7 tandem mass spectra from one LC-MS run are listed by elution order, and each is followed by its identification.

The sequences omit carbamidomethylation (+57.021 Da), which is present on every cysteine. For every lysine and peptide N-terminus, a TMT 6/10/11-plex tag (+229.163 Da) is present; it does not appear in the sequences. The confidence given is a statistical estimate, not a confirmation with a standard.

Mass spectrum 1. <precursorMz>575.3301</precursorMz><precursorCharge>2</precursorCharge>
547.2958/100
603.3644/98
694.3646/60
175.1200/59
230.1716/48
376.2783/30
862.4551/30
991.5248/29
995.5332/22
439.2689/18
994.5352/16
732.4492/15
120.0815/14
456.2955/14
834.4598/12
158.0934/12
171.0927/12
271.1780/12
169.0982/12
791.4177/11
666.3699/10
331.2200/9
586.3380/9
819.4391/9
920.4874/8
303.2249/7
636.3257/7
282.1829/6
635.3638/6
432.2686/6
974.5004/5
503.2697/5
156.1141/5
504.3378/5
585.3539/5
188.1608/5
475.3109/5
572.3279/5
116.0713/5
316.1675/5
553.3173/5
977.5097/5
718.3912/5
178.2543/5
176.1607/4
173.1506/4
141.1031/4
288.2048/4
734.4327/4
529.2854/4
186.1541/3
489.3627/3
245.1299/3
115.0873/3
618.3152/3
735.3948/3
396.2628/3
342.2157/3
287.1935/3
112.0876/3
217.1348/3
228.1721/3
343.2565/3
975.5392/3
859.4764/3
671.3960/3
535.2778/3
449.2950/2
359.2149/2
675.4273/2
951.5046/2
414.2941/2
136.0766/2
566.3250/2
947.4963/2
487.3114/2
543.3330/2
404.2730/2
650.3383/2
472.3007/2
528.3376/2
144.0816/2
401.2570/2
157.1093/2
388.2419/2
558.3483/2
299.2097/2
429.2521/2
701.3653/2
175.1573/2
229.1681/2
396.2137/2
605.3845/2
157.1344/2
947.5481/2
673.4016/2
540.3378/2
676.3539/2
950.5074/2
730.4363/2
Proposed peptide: TTDFPALR [near certain]
Protein match: Haloacid dehalogenase domain protein hydrolase (Dhaf_3082, B8G044) | Species: Desulfitobacterium hafniense | Residues whose order the peaks leave open: none
Ion assignments: b3 (547.2958), y5 (603.3644), b4 (694.3646), y1 (175.1200), whole tag (230.1716), b6 (862.4551), y4-NH3 (439.2689), imm F (120.0815), y4 (456.2955), a6 (834.4598), y1-NH3 (158.0934), y2-NH3 (271.1780), int PA (169.0982), b5 (791.4177), a4 (666.3699), b1 (331.2200), y5-NH3 (586.3380), y7 (819.4391), a1 (303.2249), int PAL (282.1829), b2 (432.2686), int FPA (316.1675), y6 (718.3912), int PA-CO (141.1031), y2 (288.2048), b3-H2O (529.2854), int FP (245.1299), y3-NH3 (342.2157), imm R-NH3 (112.0876), int FP-CO (217.1348), b7 (975.5392), parent-H2O++ (566.3250), a2 (404.2730), y1-H2O (157.1093), int FPAL (429.2521), y6-NH3 (701.3653), a7 (947.5481), b4-H2O (676.3539)

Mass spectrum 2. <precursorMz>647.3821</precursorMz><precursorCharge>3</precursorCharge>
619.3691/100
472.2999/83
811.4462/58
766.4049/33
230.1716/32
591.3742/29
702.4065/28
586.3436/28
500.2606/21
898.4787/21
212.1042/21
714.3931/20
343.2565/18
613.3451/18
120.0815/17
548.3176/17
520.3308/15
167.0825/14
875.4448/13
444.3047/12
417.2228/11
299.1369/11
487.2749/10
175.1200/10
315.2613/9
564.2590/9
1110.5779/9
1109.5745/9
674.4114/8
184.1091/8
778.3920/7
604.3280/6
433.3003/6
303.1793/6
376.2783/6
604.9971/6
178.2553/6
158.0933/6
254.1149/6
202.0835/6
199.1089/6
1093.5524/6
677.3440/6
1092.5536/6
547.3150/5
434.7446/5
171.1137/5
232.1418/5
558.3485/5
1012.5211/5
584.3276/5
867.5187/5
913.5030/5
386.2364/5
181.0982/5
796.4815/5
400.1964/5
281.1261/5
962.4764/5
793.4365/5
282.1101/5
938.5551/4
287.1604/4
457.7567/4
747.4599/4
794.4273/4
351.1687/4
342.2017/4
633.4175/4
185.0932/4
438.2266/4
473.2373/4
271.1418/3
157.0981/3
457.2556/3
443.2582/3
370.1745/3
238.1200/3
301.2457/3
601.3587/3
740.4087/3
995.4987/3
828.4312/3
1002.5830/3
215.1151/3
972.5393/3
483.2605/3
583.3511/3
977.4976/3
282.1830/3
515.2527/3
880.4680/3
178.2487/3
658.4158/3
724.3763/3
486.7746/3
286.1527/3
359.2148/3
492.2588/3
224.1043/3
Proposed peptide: EAGVPIAAPSANLSGK [very likely]
Protein match: Threonylcarbamoyl-AMP synthase (Dhaf_4831, B8FZ74) | Species: Desulfitobacterium hafniense | Residues whose order the peaks leave open: A2-G3, P5-I6, P9-A11
Ion assignments: whole tag (230.1716), b4 (586.3436), y3 (520.3308), b3 (487.2749), y2 (433.3003), y1 (376.2783), a4 (558.3485), b7 (867.5187), b6 (796.4815), b8 (938.5551), y5 (747.4599), y4 (633.4175), y8 (1002.5830), b1 (359.2148)

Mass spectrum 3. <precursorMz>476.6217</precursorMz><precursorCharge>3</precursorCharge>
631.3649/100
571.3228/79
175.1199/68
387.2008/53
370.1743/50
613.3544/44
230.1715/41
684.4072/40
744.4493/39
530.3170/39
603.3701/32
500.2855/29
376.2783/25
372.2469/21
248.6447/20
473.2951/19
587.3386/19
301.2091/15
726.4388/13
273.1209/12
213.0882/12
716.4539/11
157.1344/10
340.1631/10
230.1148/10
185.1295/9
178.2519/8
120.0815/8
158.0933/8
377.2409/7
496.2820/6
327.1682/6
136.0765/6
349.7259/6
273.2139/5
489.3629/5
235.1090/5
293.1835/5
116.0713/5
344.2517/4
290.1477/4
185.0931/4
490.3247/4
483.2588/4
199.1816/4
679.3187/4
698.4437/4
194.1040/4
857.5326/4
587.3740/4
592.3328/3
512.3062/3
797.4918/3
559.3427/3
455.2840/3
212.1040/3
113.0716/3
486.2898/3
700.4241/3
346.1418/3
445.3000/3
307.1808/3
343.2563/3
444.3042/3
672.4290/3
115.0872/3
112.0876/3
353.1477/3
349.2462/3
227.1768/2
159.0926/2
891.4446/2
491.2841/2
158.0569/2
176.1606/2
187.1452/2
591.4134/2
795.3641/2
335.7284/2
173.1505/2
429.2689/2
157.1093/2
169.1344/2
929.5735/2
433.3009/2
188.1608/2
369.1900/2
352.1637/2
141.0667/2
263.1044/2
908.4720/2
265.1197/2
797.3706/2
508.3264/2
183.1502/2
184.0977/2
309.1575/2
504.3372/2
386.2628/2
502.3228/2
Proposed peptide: AATGTIIALPDR [near certain]
Protein match: Small ribosomal subunit protein uS4 (rpsD, B8G1Z3) | Species: Desulfitobacterium hafniense | Residues whose order the peaks leave open: none
Ion assignments: b5 (631.3649), y5 (571.3228), y1 (175.1199), y3 (387.2008), y3-NH3 (370.1743), b5-H2O (613.3544), whole tag (230.1715), y6 (684.4072), b6 (744.4493), b4 (530.3170), a5 (603.3701), y4 (500.2855), b2 (372.2469), b3 (473.2951), b1 (301.2091), b6-H2O (726.4388), y2-NH3 (273.1209), int PD (213.0882), a6 (716.4539), int IA-CO (157.1344), int ATG (230.1148), int IA (185.1295), y1-NH3 (158.0933), a1 (273.2139), a2 (344.2517), y2 (290.1477), int PD-CO (185.0931), y4-NH3 (483.2588), int II-CO (199.1816), y3++ (194.1040), b7 (857.5326), b4-H2O (512.3062), y7 (797.4918), b3-H2O (455.2840), int ATG-H2O (212.1040), a3 (445.3000), imm R-NH3 (112.0876), int II (227.1768), y1-H2O (157.1093), y3-H2O (369.1900), a4 (502.3228)

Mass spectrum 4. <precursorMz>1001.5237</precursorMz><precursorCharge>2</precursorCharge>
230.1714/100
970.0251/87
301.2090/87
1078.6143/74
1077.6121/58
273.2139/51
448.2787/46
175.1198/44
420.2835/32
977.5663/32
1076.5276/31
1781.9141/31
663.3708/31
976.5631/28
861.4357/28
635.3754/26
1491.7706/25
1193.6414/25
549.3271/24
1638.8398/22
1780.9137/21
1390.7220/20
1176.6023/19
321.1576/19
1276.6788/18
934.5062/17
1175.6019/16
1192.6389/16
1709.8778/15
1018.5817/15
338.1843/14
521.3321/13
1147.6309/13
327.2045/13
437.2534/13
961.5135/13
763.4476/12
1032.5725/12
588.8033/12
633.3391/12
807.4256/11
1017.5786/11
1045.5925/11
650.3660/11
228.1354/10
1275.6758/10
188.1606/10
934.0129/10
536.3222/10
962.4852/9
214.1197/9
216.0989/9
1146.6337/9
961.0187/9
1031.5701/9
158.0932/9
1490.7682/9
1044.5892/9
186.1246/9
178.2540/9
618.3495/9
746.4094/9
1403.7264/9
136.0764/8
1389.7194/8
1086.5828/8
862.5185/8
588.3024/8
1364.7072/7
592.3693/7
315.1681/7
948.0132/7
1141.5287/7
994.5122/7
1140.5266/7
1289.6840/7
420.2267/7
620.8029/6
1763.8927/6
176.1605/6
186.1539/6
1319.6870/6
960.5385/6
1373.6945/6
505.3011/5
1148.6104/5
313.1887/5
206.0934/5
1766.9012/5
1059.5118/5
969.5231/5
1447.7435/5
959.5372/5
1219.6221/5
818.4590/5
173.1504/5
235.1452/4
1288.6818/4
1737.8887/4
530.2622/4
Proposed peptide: AFTNM[Oxidation]DTNVINVVYR [near certain]
Protein match: Ribosome hibernation promoting factor (hpf, B8FYZ1) | Species: Desulfitobacterium hafniense | Residues whose order the peaks leave open: none
Ion assignments: whole tag (230.1714), b1 (301.2090), y9 M+1 (1078.6143), y9 (1077.6121), a1 (273.2139), b2 (448.2787), y1 (175.1198), a2 (420.2835), y8 M+1 (977.5663), b8-CH4SO (1076.5276), b4 (663.3708), y8 (976.5631), b6-CH4SO (861.4357), a4 (635.3754), b3 (549.3271), y10-NH3 M+1 (1176.6023), y2-NH3 (321.1576), y10-NH3 (1175.6019), y10 (1192.6389), y2 (338.1843), a3 (521.3321), int NVI (327.2045), y3 (437.2534), y6 (763.4476), y5-NH3 (633.3391), y5 (650.3660), y11-CH4SO (1275.6758), y4 (536.3222), b7-CH4SO (962.4852), y1-NH3 (158.0932), y13-CH4SO (1490.7682), b5-CH4SO (746.4094), imm Y (136.0764), y12-CH4SO (1389.7194), y7 (862.5185), int TNV (315.1681), b8 M+1 (1141.5287), b8 (1140.5266), b10-CH4SO M+1 (1289.6840), y3-NH3 (420.2267), y8-NH3 M+1 (960.5385), int NVV (313.1887), parent-CH4SO++ (969.5231), y8-NH3 (959.5372), b10-CH4SO (1288.6818)

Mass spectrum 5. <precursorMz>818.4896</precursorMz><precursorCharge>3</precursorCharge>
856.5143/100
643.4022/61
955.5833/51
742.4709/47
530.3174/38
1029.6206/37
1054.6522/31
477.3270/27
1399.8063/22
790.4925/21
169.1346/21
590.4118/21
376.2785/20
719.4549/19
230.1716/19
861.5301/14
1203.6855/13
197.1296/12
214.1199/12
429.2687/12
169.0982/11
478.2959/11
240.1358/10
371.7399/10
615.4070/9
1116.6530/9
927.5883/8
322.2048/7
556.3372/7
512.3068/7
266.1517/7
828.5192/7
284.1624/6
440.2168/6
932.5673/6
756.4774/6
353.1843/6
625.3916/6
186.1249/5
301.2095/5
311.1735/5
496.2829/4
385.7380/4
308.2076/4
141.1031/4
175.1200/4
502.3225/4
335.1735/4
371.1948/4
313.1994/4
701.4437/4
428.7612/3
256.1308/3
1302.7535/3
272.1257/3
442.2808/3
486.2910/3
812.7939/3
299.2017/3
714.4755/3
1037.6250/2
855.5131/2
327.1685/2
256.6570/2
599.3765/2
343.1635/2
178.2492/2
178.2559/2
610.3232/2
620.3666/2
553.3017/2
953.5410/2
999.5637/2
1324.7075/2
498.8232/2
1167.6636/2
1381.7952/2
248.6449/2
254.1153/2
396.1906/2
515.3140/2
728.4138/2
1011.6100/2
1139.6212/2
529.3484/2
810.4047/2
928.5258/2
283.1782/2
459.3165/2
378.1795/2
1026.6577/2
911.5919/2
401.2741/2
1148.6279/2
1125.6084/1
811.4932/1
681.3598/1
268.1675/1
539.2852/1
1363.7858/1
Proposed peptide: AQTIVNVVPVSSPAAAELTK [near certain]
Protein match: Nucleotide sugar dehydrogenase (Dhaf_4504, B8FWK7) | Species: Desulfitobacterium hafniense | Residues whose order the peaks leave open: none
Ion assignments: b6 (856.5143), b4 (643.4022), b7 (955.5833), b5 (742.4709), b3 (530.3174), y8 (1029.6206), b8 (1054.6522), y2 (477.3270), y12 (1399.8063), y5 (790.4925), int VP-CO (169.1346), y3 (590.4118), y1 (376.2785), y4 (719.4549), whole tag (230.1716), y6 (861.5301), y10 (1203.6855), int VP (197.1296), int VN (214.1199), b2 (429.2687), int PA (169.0982), int PAA (240.1358), a4 (615.4070), y9 (1116.6530), a7 (927.5883), b3-H2O (512.3068), int PVS-H2O (266.1517), a6 (828.5192), int PVS (284.1624), int PAAAE (440.2168), y7 (932.5673), b4-H2O (625.3916), int VN-CO (186.1249), b1 (301.2095), int PAAA (311.1735), int PA-CO (141.1031), a3 (502.3225), int PVSS (371.1948), y4-H2O (701.4437), int SPA (256.1308), y11 (1302.7535), int SSP (272.1257), a5 (714.4755), b8-NH3 (1037.6250), int SPAA (327.1685), int SSPA (343.1635), int PAAAEL (553.3017), y12-H2O (1381.7952), int SSP-H2O (254.1153), y8++ (515.3140), y8-H2O (1011.6100), y2-H2O (459.3165), a8 (1026.6577), a2 (401.2741), int PVSSPA (539.2852)

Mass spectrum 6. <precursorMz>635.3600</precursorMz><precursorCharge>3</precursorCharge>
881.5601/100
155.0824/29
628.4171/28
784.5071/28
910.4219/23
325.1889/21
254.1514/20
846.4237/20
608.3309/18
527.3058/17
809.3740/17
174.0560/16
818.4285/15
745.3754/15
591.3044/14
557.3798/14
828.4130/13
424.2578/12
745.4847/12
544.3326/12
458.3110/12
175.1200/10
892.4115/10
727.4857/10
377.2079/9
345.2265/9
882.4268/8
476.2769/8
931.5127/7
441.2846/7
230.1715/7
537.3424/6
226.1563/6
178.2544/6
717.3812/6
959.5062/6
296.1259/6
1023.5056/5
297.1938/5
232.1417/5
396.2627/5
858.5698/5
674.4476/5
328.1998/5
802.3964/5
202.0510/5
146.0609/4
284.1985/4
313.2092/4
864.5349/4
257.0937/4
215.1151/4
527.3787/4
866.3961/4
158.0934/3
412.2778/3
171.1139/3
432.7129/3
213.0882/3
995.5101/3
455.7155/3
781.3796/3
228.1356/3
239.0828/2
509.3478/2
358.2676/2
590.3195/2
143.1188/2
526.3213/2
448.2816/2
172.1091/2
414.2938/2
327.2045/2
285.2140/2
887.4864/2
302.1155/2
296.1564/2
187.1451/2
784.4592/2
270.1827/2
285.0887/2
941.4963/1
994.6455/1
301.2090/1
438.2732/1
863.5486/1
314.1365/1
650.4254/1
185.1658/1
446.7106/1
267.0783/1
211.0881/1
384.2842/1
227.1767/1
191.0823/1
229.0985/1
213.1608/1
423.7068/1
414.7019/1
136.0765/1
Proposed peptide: M[Oxidation]VDW[Dioxidation]TIPGVAVILGR [very likely]
Protein match: CO-methylating acetyl-CoA synthase (Dhaf_2797, B8FXA2) | Species: Desulfitobacterium hafniense | Residues whose order the peaks leave open: none
Ion assignments: y9 (881.5601), int PG (155.0824), y6 (628.4171), y8 (784.5071), b5 (910.4219), int PGVA (325.1889), int PGV (254.1514), b5-CH4SO (846.4237), b3-CH4SO (527.3058), b4 (809.3740), b4-CH4SO (745.3754), b3 (591.3044), y5 (557.3798), int PGVAV (424.2578), y4 (458.3110), y1 (175.1200), b5-H2O (892.4115), y7 (727.4857), b1 (377.2079), y3 (345.2265), a5 (882.4268), b2 (476.2769), y9++ (441.2846), whole tag (230.1715), int PGVAVI (537.3424), b6-CH4SO (959.5062), b6 (1023.5056), y2 (232.1417), y3-NH3 (328.1998), int AVI (284.1985), y9-NH3 (864.5349), y2-NH3 (215.1151), y1-NH3 (158.0934), b2-CH4SO (412.2778), int VA (171.1139), a6 (995.5101), a4 (781.3796), int GVA (228.1356), int VA-CO (143.1188), a2 (448.2816), int GVAV (327.2045), int VAV (270.1827), y10 (994.6455), int VI-CO (185.1658), int IL (227.1767), int VI (213.1608)

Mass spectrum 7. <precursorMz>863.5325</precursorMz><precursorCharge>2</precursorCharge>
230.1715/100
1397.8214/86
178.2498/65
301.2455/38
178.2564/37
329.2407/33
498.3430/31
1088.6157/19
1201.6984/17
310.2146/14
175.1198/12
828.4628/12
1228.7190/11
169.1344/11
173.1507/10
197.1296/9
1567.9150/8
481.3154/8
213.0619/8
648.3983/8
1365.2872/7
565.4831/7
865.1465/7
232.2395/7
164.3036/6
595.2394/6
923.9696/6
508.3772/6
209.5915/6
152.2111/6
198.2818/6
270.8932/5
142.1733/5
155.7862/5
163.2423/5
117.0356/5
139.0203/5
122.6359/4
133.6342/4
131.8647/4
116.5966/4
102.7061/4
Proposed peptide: VPVLLFSGGEPLIR [very likely]
Protein match: Mycofactocin maturase MftC (Dhaf_3352, B8G2M0) | Species: Desulfitobacterium hafniense | Residues whose order the peaks leave open: P2-V3, L5-F6, S7-E10, P11-I13
Ion assignments: whole tag (230.1715), y13 (1397.8214), a1 (301.2455), b1 (329.2407), y4 (498.3430), y10 (1088.6157), y11 (1201.6984), int PVL (310.2146), y1 (175.1198), y8 (828.4628), b10 (1228.7190), int PV-CO (169.1344), int PV (197.1296), y4-NH3 (481.3154)

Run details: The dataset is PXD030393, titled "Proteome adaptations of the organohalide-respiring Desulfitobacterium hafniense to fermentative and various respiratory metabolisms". The material is from Desulfitobacterium hafniense DCB-2. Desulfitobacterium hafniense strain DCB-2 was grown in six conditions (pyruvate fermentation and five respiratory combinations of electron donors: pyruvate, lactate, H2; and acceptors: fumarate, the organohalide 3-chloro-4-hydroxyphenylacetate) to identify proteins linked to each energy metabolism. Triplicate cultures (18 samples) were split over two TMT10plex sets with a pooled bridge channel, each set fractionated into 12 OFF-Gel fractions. Sample conditions: strain: DCB-2; material: cells; extract: OFF-Gel peptide fraction; fraction: 07. For digestion, trypsin was used. The fragmentation method was HCD, and the measurements were made on Orbitrap Fusion Lumos.